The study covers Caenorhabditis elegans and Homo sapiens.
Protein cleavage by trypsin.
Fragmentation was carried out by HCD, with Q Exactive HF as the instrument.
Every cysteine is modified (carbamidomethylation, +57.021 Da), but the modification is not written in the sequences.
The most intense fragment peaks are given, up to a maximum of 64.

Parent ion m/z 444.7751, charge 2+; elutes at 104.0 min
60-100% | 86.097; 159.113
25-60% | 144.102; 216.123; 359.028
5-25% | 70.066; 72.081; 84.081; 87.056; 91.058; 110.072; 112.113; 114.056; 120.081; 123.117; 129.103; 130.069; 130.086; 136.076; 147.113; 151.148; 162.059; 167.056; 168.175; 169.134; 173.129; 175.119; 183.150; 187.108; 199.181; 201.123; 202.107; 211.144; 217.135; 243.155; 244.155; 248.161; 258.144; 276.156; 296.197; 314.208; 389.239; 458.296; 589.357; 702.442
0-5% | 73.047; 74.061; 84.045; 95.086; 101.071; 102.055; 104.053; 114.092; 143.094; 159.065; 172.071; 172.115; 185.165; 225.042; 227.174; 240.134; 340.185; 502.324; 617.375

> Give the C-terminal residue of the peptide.
K = lysine.

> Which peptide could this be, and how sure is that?
#1 SVISLLEK 0.99

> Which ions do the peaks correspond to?
159.113 a2+; 86.097 imm L/I; 187.108 b2+; 147.113 y1+; 72.081 imm V; 129.103 y1-H2O+; 84.081 imm K-NH3; 702.442 y6+; 589.357 y5+; 296.197 int. ISL-H2O; 130.086 y1-NH3+; 243.155 y4-NH3++; 276.156 y2+; 314.208 int. ISL; 258.144 y2-H2O+; 389.239 y3+; 502.324 y4+; 84.045 imm E-H2O; 102.055 imm E

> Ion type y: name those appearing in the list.
y1, y2, y3, y4, y5 and y6.

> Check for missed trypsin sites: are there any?
No missed cleavages.